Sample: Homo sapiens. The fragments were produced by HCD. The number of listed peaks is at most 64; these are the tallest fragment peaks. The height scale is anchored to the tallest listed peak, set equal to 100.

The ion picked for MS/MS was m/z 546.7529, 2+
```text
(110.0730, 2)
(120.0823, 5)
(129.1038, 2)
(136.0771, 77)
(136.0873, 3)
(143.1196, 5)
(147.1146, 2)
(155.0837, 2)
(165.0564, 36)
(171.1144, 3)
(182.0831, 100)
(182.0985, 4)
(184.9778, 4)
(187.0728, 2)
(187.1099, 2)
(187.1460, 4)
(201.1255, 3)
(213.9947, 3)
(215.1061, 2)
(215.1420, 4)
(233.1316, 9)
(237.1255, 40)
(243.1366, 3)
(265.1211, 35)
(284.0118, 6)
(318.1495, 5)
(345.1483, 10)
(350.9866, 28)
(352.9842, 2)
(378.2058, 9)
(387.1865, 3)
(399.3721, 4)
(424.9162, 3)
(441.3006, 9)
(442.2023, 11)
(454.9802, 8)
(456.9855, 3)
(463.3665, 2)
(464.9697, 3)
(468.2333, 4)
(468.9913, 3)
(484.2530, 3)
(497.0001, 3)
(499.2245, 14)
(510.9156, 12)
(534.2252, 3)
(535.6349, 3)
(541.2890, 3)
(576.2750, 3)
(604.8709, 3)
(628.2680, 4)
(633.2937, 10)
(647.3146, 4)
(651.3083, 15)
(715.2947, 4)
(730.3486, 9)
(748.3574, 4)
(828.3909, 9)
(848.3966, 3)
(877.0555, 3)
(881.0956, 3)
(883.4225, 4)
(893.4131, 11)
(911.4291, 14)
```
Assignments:
* 182.0831 = y(1)
* 136.0771 = imm Y
* 237.1255 = a(2)
* 265.1211 = b(2)
* 651.3083 = b(6)
* 911.4291 = b(8)
* 499.2245 = y(4)
* 893.4131 = b(8)-H2O
* 442.2023 = y(3)
* 633.2937 = b(6)-H2O
* 345.1483 = y(2)
* 828.3909 = y(7)
* 378.2058 = b(3)
* 730.3486 = b(7)-H2O
* 318.1495 = internal GPY
* 628.2680 = y(5)
* 748.3574 = b(7)
* 715.2947 = y(6)
* 576.2750 = b(5)-H2O
* 201.1255 = internal LS
* 155.0837 = internal GP
* 187.0728 = internal EG
Leading candidate: TYLSEGPYY
How sure: 99%
Mods: none; Molecular formula: C52H69N9O17; Calculated monoisotopic mass: 1091.4811 Da; Error: +9.2 ppm; Matched intensity: 64%; Neutral mass: 1091.491 Da; Stretches of unproven order: T1-Y2